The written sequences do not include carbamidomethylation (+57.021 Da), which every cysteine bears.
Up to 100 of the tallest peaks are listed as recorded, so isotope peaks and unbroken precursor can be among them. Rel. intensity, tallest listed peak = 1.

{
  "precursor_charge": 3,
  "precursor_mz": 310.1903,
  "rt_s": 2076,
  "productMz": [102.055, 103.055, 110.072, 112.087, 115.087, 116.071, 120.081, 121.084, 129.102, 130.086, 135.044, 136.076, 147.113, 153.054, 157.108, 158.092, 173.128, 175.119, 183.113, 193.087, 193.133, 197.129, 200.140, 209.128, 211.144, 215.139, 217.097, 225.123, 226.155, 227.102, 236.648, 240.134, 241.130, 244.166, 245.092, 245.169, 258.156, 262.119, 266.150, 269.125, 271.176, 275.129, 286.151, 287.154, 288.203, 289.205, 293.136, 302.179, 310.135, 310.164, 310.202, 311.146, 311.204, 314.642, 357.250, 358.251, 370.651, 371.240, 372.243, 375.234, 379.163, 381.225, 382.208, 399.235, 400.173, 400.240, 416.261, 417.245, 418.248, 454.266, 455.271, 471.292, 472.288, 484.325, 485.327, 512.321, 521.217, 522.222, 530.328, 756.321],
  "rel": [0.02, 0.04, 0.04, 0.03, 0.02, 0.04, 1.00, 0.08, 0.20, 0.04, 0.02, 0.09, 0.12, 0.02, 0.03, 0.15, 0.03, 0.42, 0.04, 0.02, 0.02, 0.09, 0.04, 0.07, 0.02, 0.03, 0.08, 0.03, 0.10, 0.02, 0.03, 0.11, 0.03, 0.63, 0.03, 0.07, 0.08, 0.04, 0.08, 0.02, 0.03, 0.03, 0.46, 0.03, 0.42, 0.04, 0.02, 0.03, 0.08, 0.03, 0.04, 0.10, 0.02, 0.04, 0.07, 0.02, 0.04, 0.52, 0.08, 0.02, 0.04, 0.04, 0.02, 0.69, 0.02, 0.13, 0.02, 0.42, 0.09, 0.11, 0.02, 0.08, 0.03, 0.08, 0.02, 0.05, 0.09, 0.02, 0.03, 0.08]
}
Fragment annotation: 102.055 [imm. E] | 112.087 [imm. R-NH3] | 157.108 [y1-H2O] | 158.092 [y1-NH3] | 175.119 [y1] | 209.128 [y3²⁺] | 258.156 [a2] | 269.125 [b2-NH3] | 271.176 [y2-NH3] | 286.151 [b2] | 287.154 [b2 13C] | 288.203 [y2] | 289.205 [y2 13C] | 371.240 [a3] | 372.243 [a3 13C] | 381.225 [b3-H2O] | 382.208 [b3-NH3] | 399.235 [b3] | 400.240 [b3 13C] | 417.245 [y3] | 418.248 [y3 13C] | 484.325 [a4] | 485.327 [a4 13C] | 512.321 [b4] | 530.328 [y4]
Proposed peptide: RELIELR
Match confidence: high
Modified residues: none
Chemical formula: C40H73N13O12

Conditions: The sample: material: SDS-PAGE gel band of immunoprecipitate; treatment: immunoprecipitation with monoclonal antibody; extract: antibody pull-down, in-gel digest. Proteins were proteolysed with trypsin. Fragmentation method: HCD.